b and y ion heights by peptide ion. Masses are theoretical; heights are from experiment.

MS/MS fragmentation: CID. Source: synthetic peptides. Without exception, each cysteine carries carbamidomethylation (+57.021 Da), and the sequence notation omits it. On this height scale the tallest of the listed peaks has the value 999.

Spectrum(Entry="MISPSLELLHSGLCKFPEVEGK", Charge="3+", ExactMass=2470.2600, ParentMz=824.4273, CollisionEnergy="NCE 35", mass=[245.132, 332.164, 432.245, 658.341, 675.840, 689.874, 744.369, 758.375, 769.889, 800.911, 805.409, 857.453, 907.471, 921.975, 933.504, 978.517, 1020.518, 1022.033, 1070.559, 1093.535, 1114.075, 1121.602, 1134.574, 1163.084, 1170.617], relInt=[10, 40, 20, 40, 40, 20, 100, 20, 10, 50, 120, 40, 30, 80, 10, 50, 20, 50, 559, 10, 999, 20, 40, 10, 90], ion=["b2", "b3", "y4", "y6", "y12(2+)", "b13(2+)", "y13(2+)", "b7", "b14(2+)", "y14(2+)", "y7", "y15(2+)", "b16(2+)", "y16(2+)", "y8", "y17(2+)", "b18(2+)", "y18(2+)", "y19(2+)", "y9", "y20(2+)", "b10", "b20(2+)", "b21(2+)", "y21(2+)"])

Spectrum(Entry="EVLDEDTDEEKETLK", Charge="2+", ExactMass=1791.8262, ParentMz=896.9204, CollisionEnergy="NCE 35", mass=[342.202, 361.245, 457.229, 490.287, 546.775, 586.272, 604.288, 618.382, 668.809, 701.299, 726.323, 747.425, 782.865, 823.868, 832.399, 876.467, 917.373, 991.494, 1046.416, 1092.542, 1175.459, 1207.569, 1303.554, 1336.611, 1432.596, 1451.638, 1533.644, 1564.722, 1646.728], relInt=[32, 97, 64, 161, 97, 32, 129, 226, 354, 97, 387, 258, 999, 32, 161, 354, 97, 290, 64, 612, 97, 516, 32, 322, 64, 322, 64, 129, 97], ion=["b3", "y3", "b4", "y4", "y9(2+)", "b5", "y10(2+)", "y5", "y11(2+)", "b6", "y12(2+)", "y6", "y13(2+)", "b14(2+)", "y14(2+)", "y7", "b8", "y8", "b9", "y9", "b10", "y10", "b11", "y11", "b12", "y12", "b13", "y13", "b14"])

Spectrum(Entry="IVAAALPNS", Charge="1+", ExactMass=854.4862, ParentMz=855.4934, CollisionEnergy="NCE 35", mass=[284.197, 317.146, 355.234, 426.271, 430.230, 501.267, 539.355, 572.304, 636.408, 643.341, 750.451], relInt=[10, 90, 30, 260, 70, 10, 999, 30, 30, 80, 160], ion=["b3", "y3", "b4", "b5", "y4", "y5", "b6", "y6", "b7", "y7", "b8"])

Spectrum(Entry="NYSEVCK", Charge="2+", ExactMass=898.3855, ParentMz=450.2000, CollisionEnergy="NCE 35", mass=[147.113, 278.114, 307.143, 365.146, 393.179, 406.212, 494.188, 535.254, 593.257, 622.286, 753.287, 785.350], relInt=[20, 390, 90, 40, 90, 90, 30, 90, 40, 999, 10, 20], ion=["y1", "b2", "y2", "b3", "y6(2+)", "y3", "b4", "y4", "b5", "y5", "b6", "y6"])

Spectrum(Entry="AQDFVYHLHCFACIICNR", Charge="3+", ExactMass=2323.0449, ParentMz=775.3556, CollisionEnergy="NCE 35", mass=[315.130, 418.199, 449.193, 462.198, 487.740, 556.270, 561.267, 562.277, 607.267, 636.285, 675.361, 709.819, 724.330, 732.339, 745.338, 800.868, 825.353, 835.391, 861.389, 881.895, 906.428, 931.934, 938.437, 974.473, 1005.468, 1018.452, 1053.497, 1062.982, 1075.474, 1111.532, 1213.527, 1350.586], relInt=[50, 10, 90, 30, 10, 70, 30, 220, 50, 100, 180, 170, 30, 70, 390, 170, 190, 210, 40, 430, 150, 300, 100, 50, 310, 30, 110, 999, 30, 80, 80, 20], ion=["b3", "y6(2+)", "y3", "b4", "b8(2+)", "b9(2+)", "b5", "y4", "y9(2+)", "b10(2+)", "y5", "b11(2+)", "b6", "y11(2+)", "b12(2+)", "y12(2+)", "b13(2+)", "y6", "b7", "b14(2+)", "y7", "y14(2+)", "b15(2+)", "b8", "y15(2+)", "b16(2+)", "y8", "y16(2+)", "b17(2+)", "b9", "y9", "y10"])

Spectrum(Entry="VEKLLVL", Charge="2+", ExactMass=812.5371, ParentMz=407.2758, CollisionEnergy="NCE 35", mass=[132.102, 229.118, 231.170, 292.194, 293.220, 341.729, 344.254, 357.213, 357.742, 457.338, 470.297, 583.381, 585.433, 682.450, 714.476], relInt=[290, 320, 210, 20, 20, 240, 20, 50, 30, 20, 30, 230, 729, 999, 210], ion=["y1", "b2", "y2", "b5(2+)", "y5(2+)", "b6(2+)", "y3", "b3", "y6(2+)", "y4", "b4", "b5", "y5", "b6", "y6"])

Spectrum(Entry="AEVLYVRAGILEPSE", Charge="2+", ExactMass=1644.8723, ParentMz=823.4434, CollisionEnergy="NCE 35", mass=[235.092, 300.155, 332.145, 413.239, 461.188, 574.272, 576.303, 617.327, 657.874, 673.869, 675.371, 687.356, 706.401, 723.404, 744.377, 749.917, 787.925, 815.415, 831.472, 902.509, 959.531, 971.516, 1070.584, 1072.615, 1185.699, 1233.647, 1314.742, 1346.731], relInt=[20, 30, 490, 30, 140, 100, 60, 10, 40, 10, 60, 100, 20, 40, 70, 190, 30, 50, 90, 80, 140, 170, 150, 350, 480, 90, 999, 30], ion=["y2", "b3", "y3", "b4", "y4", "y5", "b5", "y11(2+)", "b12(2+)", "y12(2+)", "b6", "y6", "b13(2+)", "y13(2+)", "y7", "b14(2+)", "y14(2+)", "y8", "b7", "b8", "b9", "y9", "y10", "b10", "b11", "y11", "b12", "y12"])

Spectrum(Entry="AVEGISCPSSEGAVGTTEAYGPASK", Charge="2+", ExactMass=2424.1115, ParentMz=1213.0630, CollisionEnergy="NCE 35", mass=[402.235, 459.256, 470.261, 557.293, 622.320, 693.357, 717.324, 822.399, 854.905, 901.408, 923.447, 934.920, 978.436, 988.440, 1024.495, 1034.978, 1063.489, 1081.516, 1117.483, 1128.010, 1174.505, 1177.544, 1180.584, 1245.542, 1251.622, 1308.643, 1344.610, 1401.631, 1437.686, 1502.679, 1524.718, 1603.727, 1611.750, 1708.802, 1732.769, 1803.807, 1868.833, 1955.865, 1966.870], relInt=[40, 170, 30, 30, 150, 160, 120, 70, 90, 30, 160, 100, 140, 40, 110, 40, 350, 999, 130, 230, 70, 10, 320, 120, 90, 450, 360, 40, 120, 60, 120, 30, 40, 999, 70, 90, 180, 230, 180], ion=["y4", "y5", "b5", "b6", "y6", "y7", "b7", "y8", "y18(2+)", "b9", "y9", "y19(2+)", "y20(2+)", "b10", "y10", "y21(2+)", "y22(2+)", "y11", "b11", "y23(2+)", "b12", "y24(2+)", "y12", "b13", "y13", "y14", "b14", "b15", "y15", "b16", "y16", "b17", "y17", "y18", "b18", "b19", "y19", "y20", "b20"])

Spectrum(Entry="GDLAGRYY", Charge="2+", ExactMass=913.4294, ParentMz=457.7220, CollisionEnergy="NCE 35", mass=[173.056, 182.081, 279.637, 286.140, 345.145, 357.177, 367.185, 371.698, 414.198, 429.211, 501.246, 558.267, 570.299, 629.304, 733.363, 742.388], relInt=[20, 140, 50, 250, 70, 350, 40, 400, 30, 30, 30, 999, 70, 500, 200, 50], ion=["b2", "y1", "y4(2+)", "b3", "y2", "b4", "b7(2+)", "y6(2+)", "b5", "y7(2+)", "y3", "y4", "b6", "y5", "b7", "y6"])

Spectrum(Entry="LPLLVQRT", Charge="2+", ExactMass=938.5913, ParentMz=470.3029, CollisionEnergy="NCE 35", mass=[211.144, 252.150, 276.167, 324.228, 365.235, 404.225, 410.774, 413.761, 437.312, 503.294, 536.381, 616.378, 664.439, 729.462, 826.515], relInt=[140, 20, 50, 170, 40, 240, 220, 999, 140, 370, 60, 270, 20, 260, 60], ion=["b2", "y4(2+)", "y2", "b3", "y6(2+)", "y3", "b7(2+)", "y7(2+)", "b4", "y4", "b5", "y5", "b6", "y6", "y7"])

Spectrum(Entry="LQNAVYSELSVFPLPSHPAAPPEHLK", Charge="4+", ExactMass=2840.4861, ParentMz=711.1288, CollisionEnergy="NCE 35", mass=[497.609, 526.298, 546.631, 579.654, 640.841, 646.360, 689.362, 697.383, 745.909, 772.739, 819.444, 861.439, 867.455, 868.978, 905.436, 912.494, 959.531, 1018.520, 1105.552, 1204.621], relInt=[120, 60, 110, 20, 60, 10, 40, 60, 999, 10, 719, 30, 20, 50, 30, 110, 30, 10, 30, 80], ion=["y14(3+)", "y4", "y15(3+)", "y16(3+)", "y12(2+)", "y18(3+)", "b6", "y13(2+)", "y14(2+)", "y21(3+)", "y15(2+)", "b24(3+)", "y24(3+)", "y16(2+)", "b8", "y17(2+)", "y9", "b9", "b10", "b11"])

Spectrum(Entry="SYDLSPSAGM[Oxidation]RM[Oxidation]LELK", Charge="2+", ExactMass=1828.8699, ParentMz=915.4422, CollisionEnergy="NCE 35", mass=[260.197, 366.130, 389.239, 479.214, 502.324, 566.246, 632.823, 649.359, 676.339, 732.881, 750.330, 785.847, 790.395, 805.460, 821.368, 842.389, 871.926, 878.389, 1009.517, 1080.554, 1167.586, 1181.526, 1264.639, 1351.671, 1441.645, 1570.688, 1683.772], relInt=[23, 232, 46, 70, 46, 116, 302, 23, 232, 999, 46, 139, 163, 70, 70, 232, 70, 46, 116, 70, 46, 46, 465, 93, 46, 279, 93], ion=["y2", "b3", "y3", "b4", "y4", "b5", "y11(2+)", "y5", "y12(2+)", "y13(2+)", "b7", "b14(2+)", "y14(2+)", "y6", "b8", "b15(2+)", "y15(2+)", "b9", "y8", "y9", "y10", "b11", "y11", "y12", "b13", "b14", "b15"])

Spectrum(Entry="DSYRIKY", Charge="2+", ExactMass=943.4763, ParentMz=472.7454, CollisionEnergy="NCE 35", mass=[182.081, 203.066, 290.184, 310.176, 366.130, 371.716, 382.208, 415.232, 423.260, 522.231, 579.361, 635.315, 742.425, 763.410], relInt=[320, 120, 10, 130, 40, 130, 100, 999, 90, 210, 120, 569, 190, 699], ion=["y1", "b2", "y4(2+)", "y2", "b3", "y5(2+)", "b6(2+)", "y6(2+)", "y3", "b4", "y4", "b5", "y5", "b6"])

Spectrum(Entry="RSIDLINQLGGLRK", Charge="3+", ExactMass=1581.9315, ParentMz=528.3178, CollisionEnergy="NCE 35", mass=[208.653, 244.140, 265.674, 293.171, 303.214, 322.216, 349.713, 357.224, 386.245, 406.735, 416.298, 443.267, 470.764, 472.251, 473.319, 499.809, 530.341, 556.351, 584.328, 585.336, 640.870, 643.425, 670.406, 698.420, 713.922, 718.920, 771.484, 812.462, 885.526, 940.521, 1053.605], relInt=[39, 65, 130, 52, 52, 117, 130, 52, 78, 246, 65, 467, 986, 986, 363, 571, 26, 363, 78, 791, 26, 636, 117, 999, 195, 246, 169, 246, 130, 389, 39], ion=["y3(2+)", "b2", "y5(2+)", "b5(2+)", "y2", "y6(2+)", "b6(2+)", "b3", "y7(2+)", "b7(2+)", "y3", "y8(2+)", "b8(2+)", "b4", "y4", "y9(2+)", "y5", "y10(2+)", "b11(2+)", "b5", "b12(2+)", "y6", "y12(2+)", "b6", "y13(2+)", "b13(2+)", "y7", "b7", "y8", "b8", "b9"])